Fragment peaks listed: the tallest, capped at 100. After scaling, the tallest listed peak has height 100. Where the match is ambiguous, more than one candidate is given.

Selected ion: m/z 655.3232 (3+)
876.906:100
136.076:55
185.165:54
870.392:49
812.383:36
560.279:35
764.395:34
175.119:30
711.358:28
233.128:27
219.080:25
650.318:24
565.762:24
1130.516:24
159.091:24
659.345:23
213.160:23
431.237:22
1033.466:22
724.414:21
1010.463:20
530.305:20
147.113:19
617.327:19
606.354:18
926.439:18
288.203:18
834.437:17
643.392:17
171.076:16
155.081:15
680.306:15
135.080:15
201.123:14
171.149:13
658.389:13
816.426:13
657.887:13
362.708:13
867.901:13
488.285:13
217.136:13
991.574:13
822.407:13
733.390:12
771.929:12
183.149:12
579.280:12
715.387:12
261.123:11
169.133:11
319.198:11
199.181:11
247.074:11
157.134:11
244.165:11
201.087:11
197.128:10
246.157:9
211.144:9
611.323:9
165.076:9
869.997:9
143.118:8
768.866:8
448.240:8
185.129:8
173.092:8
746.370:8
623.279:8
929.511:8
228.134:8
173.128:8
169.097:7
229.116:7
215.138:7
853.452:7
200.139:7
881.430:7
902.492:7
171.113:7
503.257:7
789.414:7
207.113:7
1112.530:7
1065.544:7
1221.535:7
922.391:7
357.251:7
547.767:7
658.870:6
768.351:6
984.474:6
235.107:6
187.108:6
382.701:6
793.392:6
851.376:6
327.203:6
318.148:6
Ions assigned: y1 at 147.113, y3 at 319.198, y4 at 448.240, y5 at 579.280, y6 at 650.318, y8 at 870.392, y9 at 1033.466, y10 at 1130.516, y10^2+ at 565.762, b2 at 229.116, b7 at 733.390, b8 at 834.437, y2-H2O at 200.139, b8-H2O at 816.426, a2 at 201.123, int(PYG) at 318.148, imm. Y at 136.076
Best candidate: LDKASFATPYGYAMETAK (99%)
Modifications: none
Theoretical neutral mass: 1962.9397 Da
Error: +4.1 ppm
Explained intensity: 21%
Bonds covered: 10 of 17
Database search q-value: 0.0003
Organism: Homo sapiens

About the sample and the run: The study covers Homo sapiens and Mus musculus. Digestion protease: trypsin. These spectra were measured on Q Exactive.